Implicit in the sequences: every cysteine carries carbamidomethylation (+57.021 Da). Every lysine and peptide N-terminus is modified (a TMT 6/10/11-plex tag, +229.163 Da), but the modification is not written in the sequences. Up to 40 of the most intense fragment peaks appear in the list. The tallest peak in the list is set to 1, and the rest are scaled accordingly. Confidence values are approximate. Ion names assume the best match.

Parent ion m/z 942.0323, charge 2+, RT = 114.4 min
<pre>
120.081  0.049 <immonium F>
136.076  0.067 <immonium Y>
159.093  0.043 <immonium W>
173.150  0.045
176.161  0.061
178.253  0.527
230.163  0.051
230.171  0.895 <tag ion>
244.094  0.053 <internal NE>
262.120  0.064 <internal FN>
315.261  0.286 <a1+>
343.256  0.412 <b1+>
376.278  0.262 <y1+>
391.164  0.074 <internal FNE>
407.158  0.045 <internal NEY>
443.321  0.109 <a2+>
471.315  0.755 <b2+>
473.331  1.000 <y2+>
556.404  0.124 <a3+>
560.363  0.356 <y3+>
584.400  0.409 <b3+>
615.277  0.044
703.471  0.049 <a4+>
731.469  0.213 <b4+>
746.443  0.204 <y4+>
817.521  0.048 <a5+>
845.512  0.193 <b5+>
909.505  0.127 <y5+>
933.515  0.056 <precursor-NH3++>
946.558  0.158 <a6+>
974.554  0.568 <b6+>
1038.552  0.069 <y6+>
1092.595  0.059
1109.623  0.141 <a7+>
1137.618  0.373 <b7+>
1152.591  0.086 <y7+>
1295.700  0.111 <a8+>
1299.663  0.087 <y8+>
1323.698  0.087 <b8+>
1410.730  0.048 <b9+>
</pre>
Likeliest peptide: LQLFNEYWSPK
Posterior probability: 99%
Next best: none found
PTMs: only the fixed ones
Elemental formula: C85[13C]8H137N17[15N]2O22
Monoisotopic mass: 1882.0395 Da
Share of listed intensity explained: 91%
Bonds covered: 10 of 10
Source protein: Cupin 2 conserved barrel domain protein (Dhaf_4683, B8FXS9)
Residues: 15-25
Stretches of unproven order: none

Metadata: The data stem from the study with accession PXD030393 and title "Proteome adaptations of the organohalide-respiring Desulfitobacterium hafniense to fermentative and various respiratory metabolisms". The biological source of the sample is Desulfitobacterium hafniense DCB-2. The sample: strain: DCB-2; material: cells; extract: OFF-Gel peptide fraction; fraction: 07. The protease used was trypsin. Spectra were recorded on Orbitrap Fusion Lumos using HCD fragmentation.